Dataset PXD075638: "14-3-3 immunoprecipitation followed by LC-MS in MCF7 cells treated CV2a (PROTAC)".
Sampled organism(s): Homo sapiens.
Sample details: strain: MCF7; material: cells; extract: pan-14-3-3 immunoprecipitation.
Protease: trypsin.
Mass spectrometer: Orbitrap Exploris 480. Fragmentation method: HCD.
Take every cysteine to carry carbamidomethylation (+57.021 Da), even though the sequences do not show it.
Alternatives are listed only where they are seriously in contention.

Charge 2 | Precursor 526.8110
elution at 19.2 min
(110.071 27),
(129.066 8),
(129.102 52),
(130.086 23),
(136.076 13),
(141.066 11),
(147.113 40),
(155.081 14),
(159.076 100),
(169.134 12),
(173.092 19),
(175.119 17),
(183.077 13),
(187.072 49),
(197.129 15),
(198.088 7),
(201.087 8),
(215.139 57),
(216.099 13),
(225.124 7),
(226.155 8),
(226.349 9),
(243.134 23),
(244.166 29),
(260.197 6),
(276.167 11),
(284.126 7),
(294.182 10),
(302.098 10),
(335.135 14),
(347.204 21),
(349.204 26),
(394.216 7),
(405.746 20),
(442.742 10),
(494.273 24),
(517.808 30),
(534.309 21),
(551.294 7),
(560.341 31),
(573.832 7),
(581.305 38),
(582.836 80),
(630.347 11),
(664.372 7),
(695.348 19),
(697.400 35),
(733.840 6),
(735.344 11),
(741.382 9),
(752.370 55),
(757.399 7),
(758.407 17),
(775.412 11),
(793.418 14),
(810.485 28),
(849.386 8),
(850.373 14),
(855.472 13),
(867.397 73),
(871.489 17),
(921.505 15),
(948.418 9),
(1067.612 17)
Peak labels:
110.071,Imm-H
129.102,y1-H2O
130.086,y1-NH3
147.113,y1
215.139,a2
225.124,b2-H2O
243.134,b2
260.197,y2
349.204,y6^2+
405.746,y7^2+
517.808,parent-H2O^2+
560.341,y5
697.400,y6
775.412,b7-H2O
793.418,b7
810.485,y7
Peptide matches:
#1 EILHAQTLK [99%]
Elemental formula: C47H81N13O14
Theoretical neutral mass: 1051.6026 Da
Precursor mass error: +4.6 ppm
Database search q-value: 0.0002
Protein match: Ras-specific guanine nucleotide-releasing factor RalGPS2 (RALGPS2, Q86X27)
Residues: 107-115
Protein's organism: Homo sapiens
Neutral mass: 1051.607 Da